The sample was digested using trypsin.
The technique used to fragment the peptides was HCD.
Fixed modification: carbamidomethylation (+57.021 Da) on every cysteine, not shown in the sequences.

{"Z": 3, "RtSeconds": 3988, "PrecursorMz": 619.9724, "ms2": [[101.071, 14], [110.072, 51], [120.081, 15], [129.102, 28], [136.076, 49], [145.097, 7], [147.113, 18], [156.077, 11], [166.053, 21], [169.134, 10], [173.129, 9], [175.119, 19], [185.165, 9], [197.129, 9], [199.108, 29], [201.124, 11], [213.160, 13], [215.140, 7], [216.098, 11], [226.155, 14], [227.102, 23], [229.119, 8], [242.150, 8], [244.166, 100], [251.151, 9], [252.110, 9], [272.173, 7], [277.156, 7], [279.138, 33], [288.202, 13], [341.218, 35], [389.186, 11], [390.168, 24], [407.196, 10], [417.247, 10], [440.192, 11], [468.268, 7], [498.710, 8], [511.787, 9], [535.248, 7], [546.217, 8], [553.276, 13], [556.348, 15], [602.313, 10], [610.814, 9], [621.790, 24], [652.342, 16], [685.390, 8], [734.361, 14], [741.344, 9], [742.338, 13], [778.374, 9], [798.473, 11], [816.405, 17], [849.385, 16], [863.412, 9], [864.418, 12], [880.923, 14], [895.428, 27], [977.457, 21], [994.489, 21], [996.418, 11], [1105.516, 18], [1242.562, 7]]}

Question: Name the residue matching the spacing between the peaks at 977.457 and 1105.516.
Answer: The separation is 128.059, consistent with glutamine (Q) at residue mass 128.059.

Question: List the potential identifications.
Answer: PEYLLHQQDTTDEIR
Chance of being right: 99%
Other candidates: none

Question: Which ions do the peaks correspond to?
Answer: 175.12 = y(1), 288.20 = y(2), 417.25 = y(3), 734.36 = y(6), 849.39 = y(7), 977.46 = y(8), 1105.52 = y(9), 1242.56 = y(10), 621.79 = y(10)(2+), 816.41 = y(13)(2+), 880.92 = y(14)(2+), 227.10 = b(2), 390.17 = b(3), 864.42 = b(7)-NH3, 199.11 = a(2), 101.07 = Q immonium, 110.07 = H immonium, 136.08 = Y immonium

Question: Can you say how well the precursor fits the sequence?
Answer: m/z (calc) = 619.9708; error = +2.6 ppm.

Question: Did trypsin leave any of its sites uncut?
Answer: The peptide contains none.

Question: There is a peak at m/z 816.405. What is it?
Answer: The signal at m/z 816.405 is annotated y(13)(2+): the last 13 residues (YLLHQQDTTDEIR), charge 2+.